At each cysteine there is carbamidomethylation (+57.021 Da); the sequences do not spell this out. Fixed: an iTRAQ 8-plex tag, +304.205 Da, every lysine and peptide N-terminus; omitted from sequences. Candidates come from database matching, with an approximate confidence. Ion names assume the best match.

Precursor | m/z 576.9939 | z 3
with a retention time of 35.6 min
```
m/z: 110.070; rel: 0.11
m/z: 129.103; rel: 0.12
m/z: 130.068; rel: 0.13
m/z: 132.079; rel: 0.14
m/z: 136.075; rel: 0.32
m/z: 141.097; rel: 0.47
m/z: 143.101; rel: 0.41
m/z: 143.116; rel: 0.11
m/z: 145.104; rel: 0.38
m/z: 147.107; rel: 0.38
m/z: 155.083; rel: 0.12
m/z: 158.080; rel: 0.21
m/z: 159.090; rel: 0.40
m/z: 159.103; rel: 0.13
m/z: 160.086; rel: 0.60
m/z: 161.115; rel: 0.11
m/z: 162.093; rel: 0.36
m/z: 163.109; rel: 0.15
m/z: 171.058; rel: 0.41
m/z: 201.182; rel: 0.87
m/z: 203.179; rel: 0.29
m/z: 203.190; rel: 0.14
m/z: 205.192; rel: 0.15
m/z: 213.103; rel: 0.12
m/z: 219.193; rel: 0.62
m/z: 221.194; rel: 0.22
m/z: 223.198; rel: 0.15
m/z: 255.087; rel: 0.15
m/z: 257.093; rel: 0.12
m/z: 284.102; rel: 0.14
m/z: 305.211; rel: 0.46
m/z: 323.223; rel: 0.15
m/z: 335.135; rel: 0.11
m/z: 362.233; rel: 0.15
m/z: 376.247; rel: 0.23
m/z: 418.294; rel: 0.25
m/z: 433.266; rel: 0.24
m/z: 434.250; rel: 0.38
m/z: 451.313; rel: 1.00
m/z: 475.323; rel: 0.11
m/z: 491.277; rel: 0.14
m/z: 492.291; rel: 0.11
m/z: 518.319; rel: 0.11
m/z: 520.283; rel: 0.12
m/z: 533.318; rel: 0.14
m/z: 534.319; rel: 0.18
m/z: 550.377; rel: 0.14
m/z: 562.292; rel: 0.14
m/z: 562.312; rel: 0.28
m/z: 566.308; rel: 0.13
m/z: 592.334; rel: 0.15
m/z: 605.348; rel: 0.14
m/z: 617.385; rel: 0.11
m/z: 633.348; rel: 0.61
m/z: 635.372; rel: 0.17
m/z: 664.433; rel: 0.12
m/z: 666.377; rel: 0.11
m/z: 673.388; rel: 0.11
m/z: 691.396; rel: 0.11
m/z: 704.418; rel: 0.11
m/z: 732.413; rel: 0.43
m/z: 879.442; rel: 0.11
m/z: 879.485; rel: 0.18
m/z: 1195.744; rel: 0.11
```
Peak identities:
451.313 y1 +K
550.377 y2 +V
664.433 y3 +N
434.250 b1 +E
491.277 b2 +G
562.312 b3 +A
633.348 b4 +A
732.413 b5 +V
879.485 b6 +F
534.319 a3
605.348 a4
704.418 a5
159.090 Imm-W
305.211 cleaved tag
Top hit: EGAAVFWNVK
Assignment confidence: 90%
Not ruled out: nothing close
Modified residues: only the fixed ones; Error: -12.8 ppm; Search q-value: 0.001; Source protein: Required for meiotic nuclear division protein 1 homolog (Rmnd1, Q8CI78); Location: 232-241; Organism: Mus musculus; Stretches of unproven order: none

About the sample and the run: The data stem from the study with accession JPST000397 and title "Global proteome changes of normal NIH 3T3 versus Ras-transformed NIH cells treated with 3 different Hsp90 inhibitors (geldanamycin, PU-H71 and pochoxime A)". Species: Mus musculus. The sample: material: cultured fibroblast cells; time: 24 h treatment; medium: DMEM with 10% fetal bovine serum; mixed in run: normal NIH-3T3 and Ras-transformed NIH-3T3 cells treated with vehicle (DMSO), geldanamycin, PU-H71 or pochoxime A. The sample was digested using trypsin. The instrument in this experiment was TripleTOF 5600.